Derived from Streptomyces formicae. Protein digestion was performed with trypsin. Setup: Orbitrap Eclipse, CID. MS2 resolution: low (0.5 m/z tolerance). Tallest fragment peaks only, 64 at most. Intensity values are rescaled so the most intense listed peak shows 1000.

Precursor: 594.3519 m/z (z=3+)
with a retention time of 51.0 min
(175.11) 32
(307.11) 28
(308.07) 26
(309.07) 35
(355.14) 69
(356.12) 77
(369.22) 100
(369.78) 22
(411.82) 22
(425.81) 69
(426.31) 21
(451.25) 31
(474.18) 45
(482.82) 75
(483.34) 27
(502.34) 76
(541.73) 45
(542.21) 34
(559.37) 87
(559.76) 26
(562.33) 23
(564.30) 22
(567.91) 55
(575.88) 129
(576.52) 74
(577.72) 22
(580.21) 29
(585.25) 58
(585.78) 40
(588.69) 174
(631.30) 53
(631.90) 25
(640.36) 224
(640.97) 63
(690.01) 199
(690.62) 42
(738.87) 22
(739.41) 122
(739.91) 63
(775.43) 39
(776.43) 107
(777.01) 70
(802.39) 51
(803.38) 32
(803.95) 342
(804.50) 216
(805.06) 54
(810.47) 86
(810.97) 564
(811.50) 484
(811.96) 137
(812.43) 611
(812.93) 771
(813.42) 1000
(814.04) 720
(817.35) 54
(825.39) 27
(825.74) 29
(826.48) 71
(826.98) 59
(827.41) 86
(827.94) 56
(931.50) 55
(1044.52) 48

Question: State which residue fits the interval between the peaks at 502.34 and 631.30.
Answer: Subtraction gives 128.96, which matches the residue mass of glutamate (E) (129.04).

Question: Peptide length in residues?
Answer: Number of residues: 10.

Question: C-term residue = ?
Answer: R, arginine.

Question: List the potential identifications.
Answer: [TMTpro]-K[TMTpro]INGEEVVER
Reliability: 99%
Other contenders: n/a

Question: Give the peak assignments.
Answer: y1 (175.11), y4 (502.34), y5 (631.30), y7 (817.35), y8 (931.50), y9 (1044.52), b1²⁺ (369.22), b5²⁺ (575.88), b6²⁺ (640.36), b7²⁺ (690.01), b8²⁺ (739.41), b9²⁺ (803.95), parent-H2O³⁺ (588.69)

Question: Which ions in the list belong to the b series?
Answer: b1, b5, b6, b7, b8 and b9.

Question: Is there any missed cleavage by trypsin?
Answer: 1; cleavage was missed after K1.